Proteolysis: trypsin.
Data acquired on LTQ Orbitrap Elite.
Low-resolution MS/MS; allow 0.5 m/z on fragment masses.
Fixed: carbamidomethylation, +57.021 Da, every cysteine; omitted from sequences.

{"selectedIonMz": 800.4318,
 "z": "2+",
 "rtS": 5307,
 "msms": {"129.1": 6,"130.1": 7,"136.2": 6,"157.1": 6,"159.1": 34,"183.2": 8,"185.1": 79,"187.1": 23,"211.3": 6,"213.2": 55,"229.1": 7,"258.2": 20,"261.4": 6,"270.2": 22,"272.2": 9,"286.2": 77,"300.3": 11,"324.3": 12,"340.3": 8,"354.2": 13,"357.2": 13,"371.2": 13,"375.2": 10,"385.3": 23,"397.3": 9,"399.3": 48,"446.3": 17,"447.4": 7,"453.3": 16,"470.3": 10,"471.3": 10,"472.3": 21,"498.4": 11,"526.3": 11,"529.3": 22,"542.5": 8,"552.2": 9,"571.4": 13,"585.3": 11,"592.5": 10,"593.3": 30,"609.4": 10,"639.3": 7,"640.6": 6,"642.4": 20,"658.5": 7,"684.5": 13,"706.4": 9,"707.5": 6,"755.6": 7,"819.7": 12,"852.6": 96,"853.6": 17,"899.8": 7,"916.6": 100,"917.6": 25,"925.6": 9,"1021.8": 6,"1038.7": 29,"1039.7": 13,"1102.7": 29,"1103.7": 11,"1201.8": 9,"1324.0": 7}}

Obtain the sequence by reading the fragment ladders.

The precursor, m/z 800.4318 with charge state 2+, has neutral mass 1598.849 Da.

Take water plus a proton (19.018) as the start and read the y series from the C-terminus:
y2 261.4: +242.4 = possibly E + L/I, or K/Q + N (order not shown)
y ion 375.2: +113.8 = a gap consistent with N, or G + G
y ion 446.3: +71.1 = A
y ion 593.3: +147.0 = a gap consistent with F, or M(+15.99)
y ion 706.4: +113.1 = L/I
y ion 819.7: +113.3 = L/I
y ion 916.6: +96.9 = P
y ion 1102.7: +186.1 = W
y ion 1201.8: +99.1 = V
Going from the last y ion to the whole peptide (MH+): 398.1 = a gap, not read here

The b series goes from the N-terminus, and its starting value is a proton (1.007):
b2 213.2: +212.2 = possibly D + P, or L/I + V (order not shown)
b3 270.2: +57.0 = G
b4 399.3: +129.1 = E
b5 498.4: +99.1 = V
b6 684.5: +186.1 = W

Putting the steps together: (212.2 Da)GEVWPLL(147.0 Da)A(113.8 Da)(242.4 Da). This is not a full sequence. L stands for leucine or isoleucine, which have the same mass.

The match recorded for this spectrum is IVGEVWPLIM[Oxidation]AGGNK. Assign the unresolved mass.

The gap of 212.2 is IV, calculated 212.152.
The gap of 147.0 is M[Oxidation], calculated 147.035.
The gap of 113.8 is GG, calculated 114.043.
The gap of 242.4 is NK, calculated 242.138.
Calculated mass 1598.849 Da; observed 1598.849 Da.

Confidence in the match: high, 99%
Fragment annotation: {"y9": 916.6, "a2": 185.1, "b2": 213.2, "b4": 399.3, "Imm-W": 159.1, "y6": 593.3, "y10": 1102.7, "y9 iso1": 917.6, "b3": 270.2, "y5": 446.3, "b6": 684.5, "y4-H2O": 357.2, "a4": 371.2, "y8": 819.7, "b5": 498.4, "y10 iso1": 1103.7, "y3-H2O": 300.3, "a5": 470.3, "y4": 375.2, "y11": 1201.8, "y7": 706.4, "y10 2+": 552.2, "y1-NH3": 130.1, "y5 iso1": 447.4, "y1-H2O": 129.1, "y2": 261.4}